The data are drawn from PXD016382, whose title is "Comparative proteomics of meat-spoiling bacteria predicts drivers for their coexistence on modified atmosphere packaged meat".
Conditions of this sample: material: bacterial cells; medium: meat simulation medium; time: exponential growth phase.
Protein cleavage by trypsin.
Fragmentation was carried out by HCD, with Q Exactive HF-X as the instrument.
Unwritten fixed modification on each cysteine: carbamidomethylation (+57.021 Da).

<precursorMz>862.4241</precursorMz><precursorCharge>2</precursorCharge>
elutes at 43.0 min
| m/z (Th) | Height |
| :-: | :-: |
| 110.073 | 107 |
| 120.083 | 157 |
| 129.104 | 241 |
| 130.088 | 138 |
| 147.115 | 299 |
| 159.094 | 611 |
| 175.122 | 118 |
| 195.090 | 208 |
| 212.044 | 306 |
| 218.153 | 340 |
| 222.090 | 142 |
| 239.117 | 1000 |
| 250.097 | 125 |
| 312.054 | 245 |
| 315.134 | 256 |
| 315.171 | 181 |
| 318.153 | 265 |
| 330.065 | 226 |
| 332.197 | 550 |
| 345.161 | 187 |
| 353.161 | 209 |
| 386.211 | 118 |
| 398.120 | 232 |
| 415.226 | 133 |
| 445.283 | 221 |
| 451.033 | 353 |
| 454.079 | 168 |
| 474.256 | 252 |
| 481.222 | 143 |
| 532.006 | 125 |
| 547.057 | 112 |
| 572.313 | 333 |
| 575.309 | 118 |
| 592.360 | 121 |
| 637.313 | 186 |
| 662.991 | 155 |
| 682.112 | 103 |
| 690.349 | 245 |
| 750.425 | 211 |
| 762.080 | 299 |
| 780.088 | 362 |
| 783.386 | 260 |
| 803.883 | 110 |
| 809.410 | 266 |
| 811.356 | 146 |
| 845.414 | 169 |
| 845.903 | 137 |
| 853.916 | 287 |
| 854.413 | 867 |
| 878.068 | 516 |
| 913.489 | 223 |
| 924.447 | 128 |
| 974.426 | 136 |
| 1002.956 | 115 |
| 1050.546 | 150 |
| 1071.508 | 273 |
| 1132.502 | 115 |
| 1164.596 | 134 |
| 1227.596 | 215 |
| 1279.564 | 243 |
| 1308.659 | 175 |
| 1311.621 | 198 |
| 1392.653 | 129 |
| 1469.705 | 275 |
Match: SAWSQNHYSAFINAK (99%)
Precursor mass error: +12.9 ppm
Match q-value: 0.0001
Neutral mass: 1722.834 Da
Residues the ladder does not order: S1-A2, S4-Q5, S9-A10
Fragment annotation:
110.073	Imm-H
120.083	Imm-F
129.104	y1-H2O
130.088	y1-NH3
147.115	y1
159.094	Imm-W
218.153	y2
315.171	y3-NH3
332.197	y3
345.161	b3
445.283	y4
690.349	y12²⁺
750.425	y7
783.386	y13²⁺
811.356	b7
853.916	parent-NH3²⁺
913.489	y8
974.426	b8
1050.546	y9
1132.502	b10
1164.596	y10
1279.564	b11
1392.653	b12